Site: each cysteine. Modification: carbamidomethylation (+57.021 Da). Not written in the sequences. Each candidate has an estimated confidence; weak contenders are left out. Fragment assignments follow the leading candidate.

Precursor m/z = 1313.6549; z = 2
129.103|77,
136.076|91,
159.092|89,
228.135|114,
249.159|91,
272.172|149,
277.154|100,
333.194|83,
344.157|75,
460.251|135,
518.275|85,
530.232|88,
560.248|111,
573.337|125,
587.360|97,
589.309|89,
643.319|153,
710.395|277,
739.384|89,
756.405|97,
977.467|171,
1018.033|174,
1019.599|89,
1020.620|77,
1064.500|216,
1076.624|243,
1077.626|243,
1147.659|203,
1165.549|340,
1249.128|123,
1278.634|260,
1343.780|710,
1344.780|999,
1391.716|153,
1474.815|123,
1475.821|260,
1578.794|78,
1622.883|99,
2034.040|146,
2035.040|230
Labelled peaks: {"272.17": "y2", "460.25": "y4", "573.34": "y5", "710.40": "y6", "1019.60": "y9", "1076.62": "y10", "1147.66": "y11", "1343.78": "y13", "1474.82": "y14", "2035.04": "y19", "1018.03": "y19^2", "277.15": "b2", "249.16": "a2", "228.14": "int. VAG", "136.08": "imm(Y)", "1077.63": "y10 iso1", "1344.78": "y13 iso1"}
Peptide: IYAEDPSN(deam)NFMPVAGPLVHLSTPR
Match probability: 0.40
Close rivals: IYAEDPSNN(deam)FMPVAGPLVHLSTPR - 0.25

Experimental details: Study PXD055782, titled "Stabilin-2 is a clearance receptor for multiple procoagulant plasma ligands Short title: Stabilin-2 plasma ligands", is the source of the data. The origin of the sample is Homo sapiens. Experimental condition: material: cultured cells incubated with human plasma; treatment: human plasma and biotin (TurboID proximity labeling); extract: streptavidin pull-down of biotinylated proteins. Digestion protease: trypsin. Measured on Q Exactive (HCD).